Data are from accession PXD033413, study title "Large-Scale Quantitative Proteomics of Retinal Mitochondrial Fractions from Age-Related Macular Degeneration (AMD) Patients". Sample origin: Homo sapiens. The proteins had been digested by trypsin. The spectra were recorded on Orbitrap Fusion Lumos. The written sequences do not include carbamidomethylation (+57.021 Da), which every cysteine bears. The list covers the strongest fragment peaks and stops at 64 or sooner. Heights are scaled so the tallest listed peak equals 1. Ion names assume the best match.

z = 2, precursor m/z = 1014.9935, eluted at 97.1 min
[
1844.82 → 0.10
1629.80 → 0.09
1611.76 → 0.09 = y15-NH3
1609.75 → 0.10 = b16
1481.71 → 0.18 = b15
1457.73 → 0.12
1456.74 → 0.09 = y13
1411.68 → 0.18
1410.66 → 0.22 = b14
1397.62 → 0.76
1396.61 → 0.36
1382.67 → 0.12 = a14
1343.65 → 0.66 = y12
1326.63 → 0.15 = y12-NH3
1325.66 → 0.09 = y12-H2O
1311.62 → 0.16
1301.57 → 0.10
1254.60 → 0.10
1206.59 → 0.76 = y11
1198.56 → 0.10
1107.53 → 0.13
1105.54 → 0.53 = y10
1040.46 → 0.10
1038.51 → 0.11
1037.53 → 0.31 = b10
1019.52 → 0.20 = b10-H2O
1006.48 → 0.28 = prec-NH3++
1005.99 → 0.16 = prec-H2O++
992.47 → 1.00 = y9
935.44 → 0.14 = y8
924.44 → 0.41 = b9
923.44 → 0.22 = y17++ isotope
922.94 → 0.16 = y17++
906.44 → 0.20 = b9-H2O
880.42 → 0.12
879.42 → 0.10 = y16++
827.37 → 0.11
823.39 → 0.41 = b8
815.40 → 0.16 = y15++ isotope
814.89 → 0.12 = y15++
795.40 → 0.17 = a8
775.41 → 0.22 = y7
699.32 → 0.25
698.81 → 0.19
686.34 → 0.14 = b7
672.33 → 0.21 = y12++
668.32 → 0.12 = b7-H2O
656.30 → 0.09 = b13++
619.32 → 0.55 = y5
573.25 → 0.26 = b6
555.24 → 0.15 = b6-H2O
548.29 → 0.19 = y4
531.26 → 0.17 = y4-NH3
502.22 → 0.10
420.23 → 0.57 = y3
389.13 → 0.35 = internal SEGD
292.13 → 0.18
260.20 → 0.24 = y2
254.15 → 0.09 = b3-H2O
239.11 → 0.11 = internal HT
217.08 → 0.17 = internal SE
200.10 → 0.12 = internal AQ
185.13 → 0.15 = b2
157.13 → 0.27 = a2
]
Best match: ALSEGDIHTLGCGVAQCLK
Probability: 99%
Modifications: only the fixed ones
Formula: C84H141N25O29S2
Mass error: -2.2 ppm
Share of listed intensity explained: 77%
Cleavages seen: 15 of 18
Protein: Integrin alpha-V (ITGAV, P06756)
Position in protein: 893-911
Observed mass: 2027.972 Da
Order not fixed by the main ion series: A1-L2, G5-D6, L18-K19